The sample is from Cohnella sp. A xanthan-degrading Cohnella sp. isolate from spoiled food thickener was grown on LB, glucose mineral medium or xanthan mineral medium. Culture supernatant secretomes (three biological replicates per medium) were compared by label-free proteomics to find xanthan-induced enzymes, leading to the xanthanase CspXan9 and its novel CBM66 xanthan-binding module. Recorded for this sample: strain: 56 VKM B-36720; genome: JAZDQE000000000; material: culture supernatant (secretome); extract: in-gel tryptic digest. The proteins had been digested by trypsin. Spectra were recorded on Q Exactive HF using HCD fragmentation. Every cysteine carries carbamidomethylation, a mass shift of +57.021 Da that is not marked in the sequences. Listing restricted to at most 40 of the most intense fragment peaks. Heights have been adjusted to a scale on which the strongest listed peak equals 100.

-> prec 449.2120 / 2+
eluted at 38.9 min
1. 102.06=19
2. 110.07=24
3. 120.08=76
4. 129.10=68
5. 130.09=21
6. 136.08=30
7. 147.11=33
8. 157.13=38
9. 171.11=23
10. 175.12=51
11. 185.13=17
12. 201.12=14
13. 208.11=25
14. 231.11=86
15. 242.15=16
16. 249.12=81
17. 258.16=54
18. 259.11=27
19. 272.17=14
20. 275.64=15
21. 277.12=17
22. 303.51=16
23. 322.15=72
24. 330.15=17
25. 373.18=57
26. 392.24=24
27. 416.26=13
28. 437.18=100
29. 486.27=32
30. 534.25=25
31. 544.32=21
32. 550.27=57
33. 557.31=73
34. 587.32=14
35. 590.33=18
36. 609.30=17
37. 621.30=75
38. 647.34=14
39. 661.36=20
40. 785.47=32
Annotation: y1+ +R = 175.12, y2+ +M[+15.9949] = 322.15, y3+ +D = 437.18, y4+ +L = 550.27, y4++ = 275.64, y5+ +A = 621.30, b2+ +EF = 277.12, y2-CH4SO+ = 258.16, y3-CH4SO+ = 373.18, y4-CH4SO+ = 486.27, y5-CH4SO+ = 557.31, b2-H2O+ = 259.11, b3-H2O+ = 330.15, a1+ = 102.06, a2+ = 249.12, AL-CO internal = 157.13, AL internal = 185.13, immonium F = 120.08
Possible identities: {"EFALDM[+15.9949]R": "99%"}
Modified residues: oxidation on M6; Formula: C38H60N10O13S; Calculated monoisotopic mass: 896.4062 Da; Precursor mass error: +3.6 ppm; Explained intensity: 61%; Source protein: Thiol peroxidase (tpx, A0ABT6TDM3); Precursor neutral mass: 896.409 Da; Stretches of unproven order: E1-F2